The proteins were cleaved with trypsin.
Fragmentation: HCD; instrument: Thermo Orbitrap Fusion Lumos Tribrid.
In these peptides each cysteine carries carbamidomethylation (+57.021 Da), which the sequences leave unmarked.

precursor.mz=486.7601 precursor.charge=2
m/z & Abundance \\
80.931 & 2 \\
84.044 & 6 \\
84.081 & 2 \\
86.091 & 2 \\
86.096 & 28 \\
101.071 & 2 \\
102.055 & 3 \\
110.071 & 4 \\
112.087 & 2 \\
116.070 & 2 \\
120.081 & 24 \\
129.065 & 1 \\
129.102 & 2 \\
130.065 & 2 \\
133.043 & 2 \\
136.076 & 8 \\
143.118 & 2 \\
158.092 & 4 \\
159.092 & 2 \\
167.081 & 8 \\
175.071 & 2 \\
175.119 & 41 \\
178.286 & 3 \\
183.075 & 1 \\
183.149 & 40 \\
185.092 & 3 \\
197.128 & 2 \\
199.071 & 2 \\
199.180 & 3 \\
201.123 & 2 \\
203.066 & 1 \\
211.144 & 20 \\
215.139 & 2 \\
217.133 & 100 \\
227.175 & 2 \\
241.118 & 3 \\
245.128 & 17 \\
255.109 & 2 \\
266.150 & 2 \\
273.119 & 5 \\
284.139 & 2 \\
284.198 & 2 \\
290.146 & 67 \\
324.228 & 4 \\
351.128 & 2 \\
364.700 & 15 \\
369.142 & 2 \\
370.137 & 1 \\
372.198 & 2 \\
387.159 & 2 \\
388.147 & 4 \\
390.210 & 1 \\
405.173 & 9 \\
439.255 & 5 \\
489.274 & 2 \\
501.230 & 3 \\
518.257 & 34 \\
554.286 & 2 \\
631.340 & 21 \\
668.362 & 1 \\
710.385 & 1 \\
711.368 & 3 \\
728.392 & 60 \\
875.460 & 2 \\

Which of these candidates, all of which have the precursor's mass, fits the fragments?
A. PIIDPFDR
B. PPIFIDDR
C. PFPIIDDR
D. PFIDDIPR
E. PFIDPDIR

Final answer: C, PFPIIDDR.

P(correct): 99%
Interpreted peaks: {"a2": 217.133, "y2": 290.146, "y6": 728.392, "y1": 175.119, "internal PI-CO": 183.149, "y4": 518.257, "imm. L/I": 86.096, "imm. F": 120.081, "y5": 631.340, "internal PI": 211.144, "b2": 245.128, "y6^2+": 364.700, "y3": 405.173, "y2-NH3": 273.119, "internal PIID": 439.255, "y1-NH3": 158.092, "y3-NH3": 388.147, "internal PII": 324.228, "y6-NH3": 711.368, "y4-NH3": 501.230, "internal II-CO": 199.180, "y7": 875.460, "imm. R-NH3": 112.087, "y3-H2O": 387.159, "internal II": 227.175, "y6-H2O": 710.385}